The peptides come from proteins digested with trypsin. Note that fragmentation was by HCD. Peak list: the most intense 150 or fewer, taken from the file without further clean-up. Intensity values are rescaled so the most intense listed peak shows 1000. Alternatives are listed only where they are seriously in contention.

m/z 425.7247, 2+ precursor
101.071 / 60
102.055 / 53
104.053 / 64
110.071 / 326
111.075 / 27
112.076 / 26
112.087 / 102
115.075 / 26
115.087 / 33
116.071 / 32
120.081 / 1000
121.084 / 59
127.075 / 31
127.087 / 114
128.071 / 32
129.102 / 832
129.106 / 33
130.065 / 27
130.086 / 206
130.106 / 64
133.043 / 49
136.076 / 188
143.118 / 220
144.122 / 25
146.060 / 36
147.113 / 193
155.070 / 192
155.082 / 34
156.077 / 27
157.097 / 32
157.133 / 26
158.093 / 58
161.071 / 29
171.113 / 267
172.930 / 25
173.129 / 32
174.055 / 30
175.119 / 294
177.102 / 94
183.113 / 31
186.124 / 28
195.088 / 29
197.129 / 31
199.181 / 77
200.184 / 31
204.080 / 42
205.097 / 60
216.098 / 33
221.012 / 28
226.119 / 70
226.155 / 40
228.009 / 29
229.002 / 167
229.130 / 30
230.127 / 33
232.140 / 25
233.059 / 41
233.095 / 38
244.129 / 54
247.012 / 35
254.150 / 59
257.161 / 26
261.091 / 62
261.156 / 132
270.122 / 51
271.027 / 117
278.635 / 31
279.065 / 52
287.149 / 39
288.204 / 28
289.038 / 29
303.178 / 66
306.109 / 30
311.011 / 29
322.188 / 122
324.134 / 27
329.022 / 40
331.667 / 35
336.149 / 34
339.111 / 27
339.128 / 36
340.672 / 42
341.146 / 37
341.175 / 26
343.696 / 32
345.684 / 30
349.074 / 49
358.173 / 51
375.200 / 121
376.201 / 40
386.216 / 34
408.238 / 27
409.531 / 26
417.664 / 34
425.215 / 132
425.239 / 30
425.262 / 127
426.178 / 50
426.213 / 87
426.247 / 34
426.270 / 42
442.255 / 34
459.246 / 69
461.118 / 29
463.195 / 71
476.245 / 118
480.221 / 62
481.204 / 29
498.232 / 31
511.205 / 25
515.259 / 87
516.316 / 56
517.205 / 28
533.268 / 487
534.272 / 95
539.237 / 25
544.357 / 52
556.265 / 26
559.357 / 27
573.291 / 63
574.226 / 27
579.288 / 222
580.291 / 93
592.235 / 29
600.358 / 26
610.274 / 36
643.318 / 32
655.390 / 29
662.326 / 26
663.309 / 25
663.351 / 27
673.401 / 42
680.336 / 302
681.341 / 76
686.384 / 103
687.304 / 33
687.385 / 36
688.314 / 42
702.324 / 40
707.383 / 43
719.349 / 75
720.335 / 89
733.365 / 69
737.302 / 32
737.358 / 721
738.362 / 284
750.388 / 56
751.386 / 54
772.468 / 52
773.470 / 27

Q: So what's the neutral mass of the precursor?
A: Neutral mass: 849.435 Da; formula: (m/z − 1.00728) × 2.

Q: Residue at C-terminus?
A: It is lysine (K).

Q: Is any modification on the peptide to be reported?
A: No, nothing to report.

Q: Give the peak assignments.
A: 147.113 y1, 261.156 y2, 533.268 y5, 680.336 y6, 340.672 y6^2+, 737.358 y7, 171.113 b2, 375.200 b4, 129.102 y1-H2O, 130.086 y1-NH3, 244.129 y2-NH3, 358.173 y3-NH3, 515.259 y5-H2O, 662.326 y6-H2O, 663.309 y6-NH3, 331.667 y6-H2O^2+, 719.349 y7-H2O, 720.335 y7-NH3, 687.304 b7-NH3, 143.118 a2, 177.102 int. GF-CO, 205.097 int. GF, 216.098 int. TN, 120.081 imm(F), 121.084 imm(F) isotope, 144.122 a2 isotope, 341.175 y6^2+ isotope, 376.201 b4 isotope, 534.272 y5 isotope, 681.341 y6 isotope, 738.362 y7 isotope

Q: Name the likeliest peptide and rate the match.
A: LGFGTNNK, 99%